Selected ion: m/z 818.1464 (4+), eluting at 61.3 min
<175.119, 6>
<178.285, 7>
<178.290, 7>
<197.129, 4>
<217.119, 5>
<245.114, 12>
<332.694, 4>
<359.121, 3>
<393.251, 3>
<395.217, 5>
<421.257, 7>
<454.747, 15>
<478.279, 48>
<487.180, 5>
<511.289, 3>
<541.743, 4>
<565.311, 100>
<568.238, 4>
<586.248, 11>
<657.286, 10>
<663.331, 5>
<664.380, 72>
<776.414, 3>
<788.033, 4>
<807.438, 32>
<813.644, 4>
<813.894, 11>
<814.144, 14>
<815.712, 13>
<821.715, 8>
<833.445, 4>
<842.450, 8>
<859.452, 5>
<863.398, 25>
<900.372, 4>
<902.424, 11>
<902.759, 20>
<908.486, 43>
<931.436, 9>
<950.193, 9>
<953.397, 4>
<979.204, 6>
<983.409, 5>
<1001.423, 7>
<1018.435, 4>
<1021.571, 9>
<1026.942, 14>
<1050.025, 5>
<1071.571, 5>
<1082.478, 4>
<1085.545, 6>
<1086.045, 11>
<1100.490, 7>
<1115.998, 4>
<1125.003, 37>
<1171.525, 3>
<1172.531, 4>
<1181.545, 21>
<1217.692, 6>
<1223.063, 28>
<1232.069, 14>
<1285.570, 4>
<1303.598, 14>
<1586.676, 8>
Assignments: {"y1": 175.12, "int. PV": 197.13, "int. TE[Methyl]-CO": 217.12, "int. TE[Methyl]": 245.11, "y6^2+": 332.69, "b4": 359.12, "y7-H2O^2+": 395.22, "y3": 421.26, "y8^2+": 454.75, "y4": 478.28, "b5": 487.18, "y9^2+": 511.29, "y5": 565.31, "b6-H2O": 568.24, "b6": 586.25, "b7": 657.29, "int. PHTMPV": 663.33, "y6": 664.38, "y7": 807.44, "precursor-H2O^4+": 813.64, "precursor-NH3^4+": 813.89, "precursor-NH3^4+ M+1": 814.14, "y15-H2O^2+": 833.45, "y15^2+": 842.45, "b10": 900.37, "y8": 908.49, "b11-H2O": 983.41, "b11": 1001.42, "b20-NH3^2+": 1018.44, "y9": 1021.57, "b20^2+": 1026.94, "y18^2+": 1050.03, "b12-H2O": 1082.48, "y19^2+": 1085.55, "y19^2+ M+1": 1086.05, "b12": 1100.49, "b22-H2O^2+": 1116.00, "b22^2+": 1125.00, "b13": 1171.53, "b23-H2O^2+": 1172.53, "b23^2+": 1181.55, "y11": 1217.69, "b24-H2O^2+": 1223.06, "b24^2+": 1232.07, "b14": 1285.57, "b25^2+": 1303.60, "b16": 1586.68}
ID: GDGEQVAGGETVANWDPHTMPVITE[Methyl]VSGFVR
Confidence in the match: 90%
PTMs: methylation on E25
Calculated monoisotopic mass: 3268.5459 Da
Precursor mass error: +3.2 ppm
Bonds covered: 19 of 30
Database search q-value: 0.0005
Protein: DNA-directed RNA polymerase subunit beta' (rpoC, P0A8T8)
Position in protein: 1006-1036
Taxon: Escherichia coli
Observed mass: 3268.556 Da

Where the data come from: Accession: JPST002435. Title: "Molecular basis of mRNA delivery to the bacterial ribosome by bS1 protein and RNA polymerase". Taxonomy: Escherichia coli. Conditions of this sample: fraction: peptide SEC fraction 6. Enzyme: trypsin. Instrument: Orbitrap Fusion Lumos (fragmentation by HCD).